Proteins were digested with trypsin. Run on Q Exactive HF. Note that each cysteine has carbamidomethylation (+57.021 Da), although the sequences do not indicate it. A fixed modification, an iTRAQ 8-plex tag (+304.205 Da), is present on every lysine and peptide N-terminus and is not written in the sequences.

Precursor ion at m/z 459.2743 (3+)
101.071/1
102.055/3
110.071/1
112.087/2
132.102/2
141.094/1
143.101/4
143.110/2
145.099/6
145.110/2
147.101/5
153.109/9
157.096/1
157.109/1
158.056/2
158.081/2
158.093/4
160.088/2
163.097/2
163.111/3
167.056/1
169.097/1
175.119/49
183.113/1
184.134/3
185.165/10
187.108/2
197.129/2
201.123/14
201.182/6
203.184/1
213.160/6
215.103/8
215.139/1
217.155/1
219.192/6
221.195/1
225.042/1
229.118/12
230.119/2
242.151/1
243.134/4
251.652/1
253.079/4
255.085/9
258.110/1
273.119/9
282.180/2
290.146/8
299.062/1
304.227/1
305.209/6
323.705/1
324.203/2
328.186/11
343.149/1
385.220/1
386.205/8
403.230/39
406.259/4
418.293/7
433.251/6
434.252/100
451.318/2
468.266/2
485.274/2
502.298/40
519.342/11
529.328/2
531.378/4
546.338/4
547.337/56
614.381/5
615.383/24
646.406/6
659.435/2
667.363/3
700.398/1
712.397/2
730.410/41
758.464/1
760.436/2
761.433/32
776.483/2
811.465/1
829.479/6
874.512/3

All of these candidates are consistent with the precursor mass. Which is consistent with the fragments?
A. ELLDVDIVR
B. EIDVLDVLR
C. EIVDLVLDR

Option C, EIVDLVLDR.

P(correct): 0.99
Peak identities:
175.119 → y1
290.146 → y2
403.230 → y3
502.298 → y4
251.652 → y4^2
615.383 → y5
730.410 → y6
829.479 → y7
434.252 → b1
547.337 → b2
646.406 → b3
761.433 → b4
874.512 → b5
157.109 → y1-H2O
158.093 → y1-NH3
273.119 → y2-NH3
385.220 → y3-H2O
386.205 → y3-NH3
485.274 → y4-NH3
712.397 → y6-H2O
811.465 → y7-H2O
529.328 → b2-H2O
406.259 → a1
519.342 → a2
185.165 → int. IV-CO
187.108 → int. VD-CO
201.123 → int. DL-CO
213.160 → int. IV
215.103 → int. VD
229.118 → int. DL
328.186 → int. IVD
102.055 → imm(E)
112.087 → imm(R-NH3)